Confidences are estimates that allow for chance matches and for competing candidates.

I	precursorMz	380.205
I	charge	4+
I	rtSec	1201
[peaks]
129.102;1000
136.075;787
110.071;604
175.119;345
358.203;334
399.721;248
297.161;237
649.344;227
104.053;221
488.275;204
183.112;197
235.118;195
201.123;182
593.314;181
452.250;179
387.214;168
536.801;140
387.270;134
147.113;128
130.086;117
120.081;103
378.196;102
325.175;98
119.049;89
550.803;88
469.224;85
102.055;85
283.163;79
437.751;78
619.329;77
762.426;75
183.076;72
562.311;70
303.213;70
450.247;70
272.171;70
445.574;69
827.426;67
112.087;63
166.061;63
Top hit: YTRPTHLSC[Carbamidomethyl]VKR
Match confidence: very high
PTMs: carbamidomethylation on C9
Molecular formula: C65H108N22O18S
Protein match: Microtubule-associated protein 2 (MAP2, P11137)
Protein's organism: Homo sapiens
Precursor neutral mass: 1516.791 Da
Matched peaks:
  175.119 y1 +R
  303.213 y2 +K
  562.311 y4 +C[Carbamidomethyl]V
  649.344 y5 +S
  325.175 y5 2+
  762.426 y6 +L
  450.247 y7 2+ +H
  452.250 y11 3+
  110.071 immonium H
  112.087 immonium R-NH3
  136.075 immonium Y

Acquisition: Organism: Homo sapiens. The protein sample was treated with trypsin for digestion. Note that fragmentation was by HCD.